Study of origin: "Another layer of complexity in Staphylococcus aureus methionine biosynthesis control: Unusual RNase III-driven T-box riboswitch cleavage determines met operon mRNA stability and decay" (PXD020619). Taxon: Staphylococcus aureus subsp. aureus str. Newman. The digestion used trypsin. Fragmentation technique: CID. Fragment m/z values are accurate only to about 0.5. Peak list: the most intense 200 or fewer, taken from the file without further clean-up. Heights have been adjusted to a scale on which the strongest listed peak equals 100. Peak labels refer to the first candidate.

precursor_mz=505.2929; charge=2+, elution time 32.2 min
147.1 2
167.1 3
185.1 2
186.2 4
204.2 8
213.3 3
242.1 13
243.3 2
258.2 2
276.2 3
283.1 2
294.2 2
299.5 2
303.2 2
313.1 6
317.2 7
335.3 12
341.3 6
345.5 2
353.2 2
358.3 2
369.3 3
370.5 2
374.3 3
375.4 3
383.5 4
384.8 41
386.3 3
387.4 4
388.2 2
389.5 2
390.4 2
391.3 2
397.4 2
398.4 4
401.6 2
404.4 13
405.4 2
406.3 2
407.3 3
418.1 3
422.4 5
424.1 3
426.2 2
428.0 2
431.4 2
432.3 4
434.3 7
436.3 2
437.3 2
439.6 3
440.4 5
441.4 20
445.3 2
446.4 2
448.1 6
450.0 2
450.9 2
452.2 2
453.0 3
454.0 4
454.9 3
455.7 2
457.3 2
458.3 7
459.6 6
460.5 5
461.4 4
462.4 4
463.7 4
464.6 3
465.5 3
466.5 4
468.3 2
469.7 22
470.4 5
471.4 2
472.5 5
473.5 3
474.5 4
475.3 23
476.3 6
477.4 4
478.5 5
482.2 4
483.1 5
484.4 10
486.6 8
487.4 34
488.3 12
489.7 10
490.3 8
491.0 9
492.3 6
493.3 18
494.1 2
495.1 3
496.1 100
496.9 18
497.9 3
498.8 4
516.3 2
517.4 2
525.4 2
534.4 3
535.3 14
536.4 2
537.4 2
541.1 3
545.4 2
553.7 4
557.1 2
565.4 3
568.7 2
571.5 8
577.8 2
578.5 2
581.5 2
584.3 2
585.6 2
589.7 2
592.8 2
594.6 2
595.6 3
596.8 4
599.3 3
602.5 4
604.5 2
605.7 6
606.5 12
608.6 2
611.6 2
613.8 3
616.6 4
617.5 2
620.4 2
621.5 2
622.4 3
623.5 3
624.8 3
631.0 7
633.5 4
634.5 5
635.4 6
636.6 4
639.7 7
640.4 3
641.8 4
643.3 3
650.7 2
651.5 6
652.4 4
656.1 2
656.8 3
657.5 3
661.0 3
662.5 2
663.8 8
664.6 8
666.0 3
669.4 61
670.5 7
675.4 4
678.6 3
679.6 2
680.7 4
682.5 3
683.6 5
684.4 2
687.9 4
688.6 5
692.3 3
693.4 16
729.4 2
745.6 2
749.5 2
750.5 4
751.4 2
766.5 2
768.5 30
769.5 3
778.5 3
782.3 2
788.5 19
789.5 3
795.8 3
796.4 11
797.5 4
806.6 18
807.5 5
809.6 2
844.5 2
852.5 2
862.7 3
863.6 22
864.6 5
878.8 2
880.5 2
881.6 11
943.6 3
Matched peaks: 204.2 y2 +GK | 317.2 y3 +I | 404.4 y4 +S | 475.3 y5 +A | 669.4 y6 +H[Carbamidomethyl] | 335.3 y6++ | 768.5 y7 +V | 384.8 y7++ | 881.6 y8 +I | 441.4 y8++ | 242.1 b3 +AGI | 341.3 b4 +V | 535.3 b5 +H[Carbamidomethyl] | 606.5 b6 +A | 693.4 b7 +S | 806.6 b8 +I | 750.5 y7-H2O | 517.4 b5-H2O | 675.4 b7-H2O | 788.5 b8-H2O | 863.6 b9 or y8-H2O | 496.1 precursor-H2O++ | 405.4 y4 M+1 | 476.3 y5 M+1 | 536.4 b5 M+1 | 670.5 y6 M+1 | 769.5 y7 M+1 | 789.5 b8-H2O M+1 | 807.5 b8 M+1
Suggested sequence: AGIVH[Carbamidomethyl]ASIGK
Confidence: fairly high, 90%
Bonds covered: 7 of 9
Taxon: Staphylococcus aureus
Observed mass: 1008.571 Da